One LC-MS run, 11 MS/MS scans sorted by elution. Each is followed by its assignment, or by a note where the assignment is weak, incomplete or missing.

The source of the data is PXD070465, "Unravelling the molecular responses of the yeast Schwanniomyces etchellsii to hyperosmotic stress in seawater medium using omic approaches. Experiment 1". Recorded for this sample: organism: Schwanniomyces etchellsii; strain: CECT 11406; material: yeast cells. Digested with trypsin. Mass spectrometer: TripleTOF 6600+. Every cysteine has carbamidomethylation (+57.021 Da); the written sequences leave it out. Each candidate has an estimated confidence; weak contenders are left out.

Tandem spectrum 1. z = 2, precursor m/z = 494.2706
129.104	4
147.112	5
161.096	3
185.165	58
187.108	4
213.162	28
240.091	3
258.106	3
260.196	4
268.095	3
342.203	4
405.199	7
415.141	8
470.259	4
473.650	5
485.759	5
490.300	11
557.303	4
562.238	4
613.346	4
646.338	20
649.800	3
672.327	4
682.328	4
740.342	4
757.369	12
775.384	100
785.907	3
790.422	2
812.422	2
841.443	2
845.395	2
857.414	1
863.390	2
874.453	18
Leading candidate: LVEQIEEK - confident
Fragment matches: 129.104 y1-18; 147.112 y1; 185.165 a2; 213.162 b2; 258.106 internal EQ; 342.203 b3; 405.199 y3; 470.259 b4; 485.759 prec-17^2; 646.338 y5; 757.369 y6-18; 775.384 y6; 841.443 b7; 857.414 y7-17; 874.453 y7

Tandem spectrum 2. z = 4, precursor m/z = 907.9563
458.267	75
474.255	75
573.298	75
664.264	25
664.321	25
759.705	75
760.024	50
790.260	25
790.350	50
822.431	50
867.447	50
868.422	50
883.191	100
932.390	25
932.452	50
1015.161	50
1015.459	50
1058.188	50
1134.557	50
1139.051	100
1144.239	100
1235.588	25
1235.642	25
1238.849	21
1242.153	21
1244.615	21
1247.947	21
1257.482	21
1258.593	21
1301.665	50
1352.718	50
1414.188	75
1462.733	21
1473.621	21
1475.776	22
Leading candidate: VTGSLESKPQPEVPETKETEAETKTETEVPETK - possible
Fragment matches: 458.267 b5; 474.255 y4; 759.705 y20^3; 883.191 y32^4; 932.452 y8; 1139.051 y20^2; 1235.642 b12-18; 1244.615 y11-18; 1352.718 b13; 1414.188 y25^2; 1462.733 y13

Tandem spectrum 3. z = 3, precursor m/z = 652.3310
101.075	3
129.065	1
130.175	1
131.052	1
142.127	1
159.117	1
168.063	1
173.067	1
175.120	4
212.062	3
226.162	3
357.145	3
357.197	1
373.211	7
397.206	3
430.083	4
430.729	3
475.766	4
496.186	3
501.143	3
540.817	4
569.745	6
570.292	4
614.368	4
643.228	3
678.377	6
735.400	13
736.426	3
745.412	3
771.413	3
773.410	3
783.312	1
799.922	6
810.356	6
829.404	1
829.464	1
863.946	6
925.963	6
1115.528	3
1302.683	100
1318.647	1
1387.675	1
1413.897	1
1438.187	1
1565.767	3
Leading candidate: NNQENQFSTRPTIHIR - probable
Fragment matches: 175.120 y1; 212.062 b2-17; 357.145 b3; 540.817 y9^2; 678.377 y11^2; 735.400 y12^2; 799.922 y13^2; 863.946 y14^2

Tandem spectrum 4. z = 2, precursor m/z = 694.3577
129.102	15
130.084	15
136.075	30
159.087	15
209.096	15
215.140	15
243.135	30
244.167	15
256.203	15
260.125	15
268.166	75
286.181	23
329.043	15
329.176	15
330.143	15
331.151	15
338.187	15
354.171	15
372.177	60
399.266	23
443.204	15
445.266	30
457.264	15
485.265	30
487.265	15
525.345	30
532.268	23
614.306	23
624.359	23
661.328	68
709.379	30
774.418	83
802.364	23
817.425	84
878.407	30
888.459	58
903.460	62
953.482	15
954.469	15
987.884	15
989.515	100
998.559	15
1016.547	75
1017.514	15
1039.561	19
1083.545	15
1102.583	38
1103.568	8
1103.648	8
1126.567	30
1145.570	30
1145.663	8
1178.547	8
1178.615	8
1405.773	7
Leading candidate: EIELEIESGAAAR - probable
Fragment matches: 215.140 a2; 243.135 b2; 354.171 b3-18; 372.177 b3; 485.265 b4; 614.306 b5; 661.328 y7; 709.379 b6-18; 774.418 y8; 903.460 y9; 1016.547 y10; 1145.570 y11

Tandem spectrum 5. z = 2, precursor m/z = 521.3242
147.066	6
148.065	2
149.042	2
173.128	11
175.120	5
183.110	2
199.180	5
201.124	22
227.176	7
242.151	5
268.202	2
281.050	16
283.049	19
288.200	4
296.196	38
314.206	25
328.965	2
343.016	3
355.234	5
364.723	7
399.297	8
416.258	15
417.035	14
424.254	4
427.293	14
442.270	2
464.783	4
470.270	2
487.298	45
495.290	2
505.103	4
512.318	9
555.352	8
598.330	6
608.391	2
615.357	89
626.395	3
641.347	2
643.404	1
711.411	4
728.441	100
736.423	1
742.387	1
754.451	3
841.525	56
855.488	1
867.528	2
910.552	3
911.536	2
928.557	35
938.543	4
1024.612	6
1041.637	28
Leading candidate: LSILQAQLR - confident
Fragment matches: 173.128 a2; 175.120 y1; 183.110 b2-18; 199.180 internal IL-28; 201.124 b2; 227.176 internal IL; 242.151 internal LQ; 288.200 y2; 296.196 b3-18; 314.206 b3; 355.234 internal ILQ; 364.723 y6^2; 399.297 a4; 416.258 y3; 427.293 b4; 464.783 y8^2; 470.270 y4-17; 487.298 y4; 512.318 prec-18^2; 555.352 b5; 598.330 y5-17; 615.357 y5; 626.395 b6; 711.411 y6-17; 728.441 y6; 736.423 b7-18; 754.451 b7; 841.525 y7; 867.528 b8; 910.552 y8-18; 911.536 y8-17; 928.557 y8; 1041.637 prec

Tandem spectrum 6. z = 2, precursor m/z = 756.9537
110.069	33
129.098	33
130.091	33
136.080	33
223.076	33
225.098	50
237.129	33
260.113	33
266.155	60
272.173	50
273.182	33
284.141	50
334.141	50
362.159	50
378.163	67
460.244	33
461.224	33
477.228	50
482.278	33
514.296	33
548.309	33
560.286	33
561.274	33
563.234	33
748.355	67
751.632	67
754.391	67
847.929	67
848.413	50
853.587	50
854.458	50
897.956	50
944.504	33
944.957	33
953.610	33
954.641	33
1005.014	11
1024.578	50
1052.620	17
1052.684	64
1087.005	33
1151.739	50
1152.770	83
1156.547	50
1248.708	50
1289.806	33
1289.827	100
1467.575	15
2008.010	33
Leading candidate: SHHVVTPLLLAGIR - probable
Fragment matches: 110.069 imm. H; 225.098 b2; 362.159 b3; 461.224 b4; 560.286 b5; 953.610 y9; 1052.684 y10; 1151.739 y11

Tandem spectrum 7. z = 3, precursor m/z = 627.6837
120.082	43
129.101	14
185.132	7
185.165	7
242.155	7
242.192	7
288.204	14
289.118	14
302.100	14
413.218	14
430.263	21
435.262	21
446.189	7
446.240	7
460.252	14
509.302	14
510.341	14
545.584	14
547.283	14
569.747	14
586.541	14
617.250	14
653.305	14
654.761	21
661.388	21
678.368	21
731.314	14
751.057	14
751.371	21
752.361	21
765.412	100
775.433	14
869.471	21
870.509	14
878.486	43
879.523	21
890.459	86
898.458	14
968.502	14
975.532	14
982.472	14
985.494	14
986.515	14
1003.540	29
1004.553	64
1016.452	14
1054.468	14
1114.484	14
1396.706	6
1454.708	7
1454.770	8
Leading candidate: KTIFVADDIISFTPSVK - probable
Fragment matches: 120.082 imm. F; 129.101 y1-18; 430.263 y4; 765.412 y7; 775.433 b7; 878.486 y8; 890.459 b8; 986.515 b9-17; 1003.540 b9

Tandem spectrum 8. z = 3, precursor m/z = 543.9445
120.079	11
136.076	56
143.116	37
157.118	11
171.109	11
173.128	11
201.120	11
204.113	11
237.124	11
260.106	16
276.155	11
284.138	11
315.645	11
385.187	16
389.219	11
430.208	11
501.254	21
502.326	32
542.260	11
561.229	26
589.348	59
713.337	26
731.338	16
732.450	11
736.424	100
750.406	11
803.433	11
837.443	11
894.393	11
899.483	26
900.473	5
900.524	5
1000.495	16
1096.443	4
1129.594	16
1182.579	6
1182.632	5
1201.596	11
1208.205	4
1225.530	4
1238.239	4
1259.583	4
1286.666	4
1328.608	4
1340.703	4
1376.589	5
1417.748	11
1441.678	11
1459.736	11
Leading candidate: AVMQAETYFSLLEK - confident
Fragment matches: 120.079 imm. F; 136.076 imm. Y; 143.116 a2; 260.106 internal MQ; 276.155 y2; 284.138 b3-18; 430.208 b4; 501.254 b5; 502.326 y4; 589.348 y5; 713.337 b7-18; 731.338 b7; 736.424 y6; 894.393 b8; 899.483 y7; 1129.594 y9; 1441.678 y12-18; 1459.736 y12

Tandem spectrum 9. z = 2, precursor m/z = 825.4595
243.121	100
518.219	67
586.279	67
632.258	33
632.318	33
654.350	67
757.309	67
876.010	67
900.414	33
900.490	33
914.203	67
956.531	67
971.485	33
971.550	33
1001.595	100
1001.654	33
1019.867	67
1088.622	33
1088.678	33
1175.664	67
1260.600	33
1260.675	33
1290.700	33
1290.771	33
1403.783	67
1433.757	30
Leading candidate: FVIDSSPSIPIFVTK - probable
Fragment matches: 1001.595 y9; 1088.622 y10; 1175.664 y11; 1290.700 y12; 1403.783 y13

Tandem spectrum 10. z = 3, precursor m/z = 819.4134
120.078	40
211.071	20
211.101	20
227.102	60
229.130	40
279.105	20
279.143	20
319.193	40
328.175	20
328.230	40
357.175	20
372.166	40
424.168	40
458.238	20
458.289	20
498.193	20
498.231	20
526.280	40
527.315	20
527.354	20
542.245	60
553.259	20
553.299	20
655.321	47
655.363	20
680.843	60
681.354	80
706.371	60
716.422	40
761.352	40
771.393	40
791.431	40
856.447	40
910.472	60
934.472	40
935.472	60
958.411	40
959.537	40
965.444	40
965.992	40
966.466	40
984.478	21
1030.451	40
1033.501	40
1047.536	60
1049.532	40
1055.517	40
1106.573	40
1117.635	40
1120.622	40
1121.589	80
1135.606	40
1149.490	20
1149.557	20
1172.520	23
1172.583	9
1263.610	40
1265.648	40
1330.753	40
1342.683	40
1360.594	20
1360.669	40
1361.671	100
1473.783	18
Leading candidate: TLIEYFDTIPESLDIQMQTAK - probable
Fragment matches: 120.078 imm. F; 319.193 y3; 328.230 b3; 680.843 y12^2; 934.472 y8; 965.444 b8-18; 1047.536 y9; 1263.610 y11; 1342.683 y12-18; 1360.669 y12; 1473.783 y13

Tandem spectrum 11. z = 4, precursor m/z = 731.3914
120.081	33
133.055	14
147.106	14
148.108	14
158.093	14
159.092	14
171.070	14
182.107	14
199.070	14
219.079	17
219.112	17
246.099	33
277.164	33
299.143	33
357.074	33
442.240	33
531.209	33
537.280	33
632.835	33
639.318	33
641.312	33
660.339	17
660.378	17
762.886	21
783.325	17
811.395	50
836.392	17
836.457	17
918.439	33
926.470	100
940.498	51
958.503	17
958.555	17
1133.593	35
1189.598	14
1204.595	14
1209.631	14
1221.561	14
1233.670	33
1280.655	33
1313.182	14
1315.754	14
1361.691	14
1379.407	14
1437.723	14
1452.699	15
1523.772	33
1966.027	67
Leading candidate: IGQSASITSIISQLATAFTKDEKDLER - probable
Fragment matches: 120.081 imm. F; 158.093 y1-17; 660.378 y5; 926.470 y16^2; 940.498 b10-18; 958.503 b10; 1133.593 y9; 1233.670 y22^2; 1280.655 y10; 1523.772 y13